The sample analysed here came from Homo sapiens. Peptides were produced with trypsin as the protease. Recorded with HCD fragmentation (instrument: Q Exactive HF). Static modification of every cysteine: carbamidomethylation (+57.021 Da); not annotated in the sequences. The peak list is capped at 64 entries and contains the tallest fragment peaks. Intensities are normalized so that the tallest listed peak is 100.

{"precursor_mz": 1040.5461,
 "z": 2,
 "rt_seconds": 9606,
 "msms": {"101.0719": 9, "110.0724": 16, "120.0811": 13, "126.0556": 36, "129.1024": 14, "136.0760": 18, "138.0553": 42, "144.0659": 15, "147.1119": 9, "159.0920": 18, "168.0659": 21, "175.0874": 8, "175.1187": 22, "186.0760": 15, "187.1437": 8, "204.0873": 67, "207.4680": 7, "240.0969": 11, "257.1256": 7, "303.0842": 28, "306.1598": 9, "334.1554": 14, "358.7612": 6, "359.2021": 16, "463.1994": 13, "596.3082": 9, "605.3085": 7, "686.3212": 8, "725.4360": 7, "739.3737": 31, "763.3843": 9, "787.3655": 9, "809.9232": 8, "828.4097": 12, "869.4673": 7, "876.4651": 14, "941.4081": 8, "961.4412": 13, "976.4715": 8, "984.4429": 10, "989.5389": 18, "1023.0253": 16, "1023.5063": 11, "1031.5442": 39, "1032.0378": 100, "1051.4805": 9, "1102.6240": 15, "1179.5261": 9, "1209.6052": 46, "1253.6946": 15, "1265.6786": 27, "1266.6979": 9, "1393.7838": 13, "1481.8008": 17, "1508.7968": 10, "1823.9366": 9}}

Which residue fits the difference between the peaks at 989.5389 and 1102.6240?
The gap equals 113.0851 and corresponds to leucine or isoleucine (L/I), which has a residue mass of 113.0841.

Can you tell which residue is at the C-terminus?
Arginine, R.

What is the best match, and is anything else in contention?
QQSDLDKYIILMTLQDR
Conf.: 99%

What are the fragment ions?
1032.0378: parent-NH3^2; 1031.5442: parent-H2O^2; 1265.6786: y10; 175.1187: y1; 136.0760: immonium Y; 989.5389: y8; 1102.6240: y9; 876.4651: y7; 961.4412: b8-NH3; 1393.7838: y11; 240.0969: b2-NH3; 1508.7968: y12; 101.0719: a1; 1823.9366: y15; 763.3843: y6; 257.1256: b2

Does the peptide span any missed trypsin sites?
1, after K7.

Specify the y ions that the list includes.
y1, y6, y7, y8, y9, y10, y11, y12 and y15.

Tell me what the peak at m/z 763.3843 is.
That peak, m/z 763.3843, is y6: the last 6 residues (MTLQDR), charge 1+.